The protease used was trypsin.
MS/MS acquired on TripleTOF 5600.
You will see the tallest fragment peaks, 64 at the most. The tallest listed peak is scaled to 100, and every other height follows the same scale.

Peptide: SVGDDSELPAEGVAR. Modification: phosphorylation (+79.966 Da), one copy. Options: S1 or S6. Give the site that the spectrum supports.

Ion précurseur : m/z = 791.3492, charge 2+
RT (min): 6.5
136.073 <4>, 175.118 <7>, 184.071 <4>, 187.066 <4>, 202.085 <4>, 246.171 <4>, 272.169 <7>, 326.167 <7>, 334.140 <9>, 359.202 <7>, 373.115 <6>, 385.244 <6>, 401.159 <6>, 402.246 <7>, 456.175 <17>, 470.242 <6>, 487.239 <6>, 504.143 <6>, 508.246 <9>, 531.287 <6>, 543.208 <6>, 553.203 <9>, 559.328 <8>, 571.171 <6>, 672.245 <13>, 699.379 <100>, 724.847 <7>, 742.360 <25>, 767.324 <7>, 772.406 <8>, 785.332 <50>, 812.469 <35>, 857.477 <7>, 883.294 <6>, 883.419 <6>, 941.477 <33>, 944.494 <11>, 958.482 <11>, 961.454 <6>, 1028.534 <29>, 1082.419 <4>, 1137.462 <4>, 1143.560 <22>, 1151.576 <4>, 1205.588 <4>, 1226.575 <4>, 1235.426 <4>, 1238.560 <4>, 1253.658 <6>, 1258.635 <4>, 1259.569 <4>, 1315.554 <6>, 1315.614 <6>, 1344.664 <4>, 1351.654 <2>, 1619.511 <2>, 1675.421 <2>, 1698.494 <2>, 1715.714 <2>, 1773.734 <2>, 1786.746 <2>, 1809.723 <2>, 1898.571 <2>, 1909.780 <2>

Take y10 at 1028.534, y11 at 1143.560 and y13 at 1315.614: this evidence fits S1 and not S6. S[+79.9663]VGDDSELPAEGVAR, with S1 as the site.

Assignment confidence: strong, 90%
Ion assignments:
175.118: y1
402.246: y4
456.175: b5-H3PO4
531.287: y5
543.208: b6-H3PO4
672.245: b7-H3PO4
699.379: y7
742.360: precursor-H3PO4++
785.332: b8-H3PO4
812.469: y8
883.294: b8
1028.534: y10
1143.560: y11
1238.560: b13-H3PO4
1315.614: y13